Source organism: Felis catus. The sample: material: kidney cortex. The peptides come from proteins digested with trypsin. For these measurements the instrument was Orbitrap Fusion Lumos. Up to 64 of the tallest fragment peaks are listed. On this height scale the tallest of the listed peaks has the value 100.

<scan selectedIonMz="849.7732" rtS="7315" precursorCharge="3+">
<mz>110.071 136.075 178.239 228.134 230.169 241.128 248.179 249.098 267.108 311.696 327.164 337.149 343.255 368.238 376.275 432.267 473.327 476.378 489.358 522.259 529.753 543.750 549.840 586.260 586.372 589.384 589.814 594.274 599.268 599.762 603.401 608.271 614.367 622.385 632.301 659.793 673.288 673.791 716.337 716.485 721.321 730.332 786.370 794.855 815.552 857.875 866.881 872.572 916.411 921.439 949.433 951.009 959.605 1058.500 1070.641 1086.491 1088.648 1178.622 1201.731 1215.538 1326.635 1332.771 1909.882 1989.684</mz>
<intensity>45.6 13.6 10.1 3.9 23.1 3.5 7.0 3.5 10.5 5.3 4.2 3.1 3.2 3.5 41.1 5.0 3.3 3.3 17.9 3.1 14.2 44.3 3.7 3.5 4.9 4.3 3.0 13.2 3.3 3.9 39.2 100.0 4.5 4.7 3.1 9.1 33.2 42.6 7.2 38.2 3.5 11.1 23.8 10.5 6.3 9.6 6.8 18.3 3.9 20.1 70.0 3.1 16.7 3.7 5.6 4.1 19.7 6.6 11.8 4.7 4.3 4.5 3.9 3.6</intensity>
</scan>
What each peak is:
376.28 → y1 +K(tmt)
489.36 → y2 +L
603.40 → y3 +N
716.49 → y4 +I
815.55 → y5 +V
872.57 → y6 +G
959.61 → y7 +S
1088.65 → y8 +E
1201.73 → y9 +I
1332.77 → y10 +M
673.29 → b6
337.15 → b6++
786.37 → b7 +L
949.43 → b8 +Y
1086.49 → b9 +H
543.75 → b9++
1215.54 → b10 +E
608.27 → b10++
673.79 → b11++ +M
730.33 → b12++ +I
794.86 → b13++ +E
866.88 → b15++ +SG
916.41 → b16++ +V
586.37 → y3-NH3
1070.64 → y8-H2O
241.13 → b2-NH3
599.27 → b10-H2O++
599.76 → b10-NH3++
721.32 → b12-H2O++
857.88 → b15-H2O++
921.44 → a8
1058.50 → a9
228.13 → internal-IN
249.10 → internal-HE-H2O
267.11 → internal-HE
110.07 → immonium H
136.08 → immonium Y
230.17 → intact tag
Suggested sequence: TREGNDLYHEMIESGVINLK(tmt)
Reliability: 99%
Calculated mass: 2546.3002 Da | Precursor mass error: -0.9 ppm | Matched intensity: 84% | Bonds covered: 14 of 19 | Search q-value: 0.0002